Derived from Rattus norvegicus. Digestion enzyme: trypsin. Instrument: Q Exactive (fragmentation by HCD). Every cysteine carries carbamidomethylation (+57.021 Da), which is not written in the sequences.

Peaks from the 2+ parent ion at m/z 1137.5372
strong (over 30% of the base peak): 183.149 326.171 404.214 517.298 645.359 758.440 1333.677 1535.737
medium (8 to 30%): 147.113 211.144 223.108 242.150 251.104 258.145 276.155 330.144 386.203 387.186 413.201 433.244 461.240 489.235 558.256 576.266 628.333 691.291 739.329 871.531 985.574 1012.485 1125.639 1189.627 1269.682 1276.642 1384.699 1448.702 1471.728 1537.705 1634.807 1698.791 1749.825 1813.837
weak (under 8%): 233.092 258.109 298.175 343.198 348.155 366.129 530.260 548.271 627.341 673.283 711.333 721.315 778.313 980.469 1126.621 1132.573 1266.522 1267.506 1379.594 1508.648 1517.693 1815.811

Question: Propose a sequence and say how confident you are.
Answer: YSPIDYSDGSGM[Oxidation]NLLQIQEK
Estimated probability: 0.99

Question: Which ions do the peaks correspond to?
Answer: 147.113 y1 | 276.155 y2 | 404.214 y3 | 517.298 y4 | 645.359 y5 | 758.440 y6 | 871.531 y7 | 985.574 y8 | 1189.627 y10 | 1333.677 y12 | 1448.702 y13 | 1535.737 y14 | 1698.791 y15 | 1813.837 y16 | 1012.485 y18++ | 251.104 b2 | 348.155 b3 | 461.240 b4 | 576.266 b5 | 739.329 b6 | 258.145 y2-H2O | 386.203 y3-H2O | 387.186 y3-NH3 | 627.341 y5-H2O | 628.333 y5-NH3 | 1269.682 y12-CH4SO | 1384.699 y13-CH4SO | 1634.807 y15-CH4SO | 1749.825 y16-CH4SO | 233.092 b2-H2O | 330.144 b3-H2O | 558.256 b5-H2O | 721.315 b6-H2O | 223.108 a2 | 433.244 a4 | 548.271 a5 | 711.333 a6 | 183.149 PI-CO internal | 211.144 PI internal | 242.150 LQ internal | 258.109 QE internal | 298.175 SPI internal | 326.171 PID internal | 366.129 DYS internal | 413.201 SPID internal | 489.235 PIDY internal | 691.291 PIDYSD internal

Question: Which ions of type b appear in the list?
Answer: b2, b3, b4, b5 and b6.

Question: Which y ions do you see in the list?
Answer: y1, y2, y3, y4, y5, y6, y7, y8, y10, y12, y13, y14, y15, y16 and y18.

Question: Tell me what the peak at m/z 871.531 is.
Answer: mz=871.531; ion=y7; description=the last 7 residues (LLQIQEK), charge 1+

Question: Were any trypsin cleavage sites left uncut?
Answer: No, none.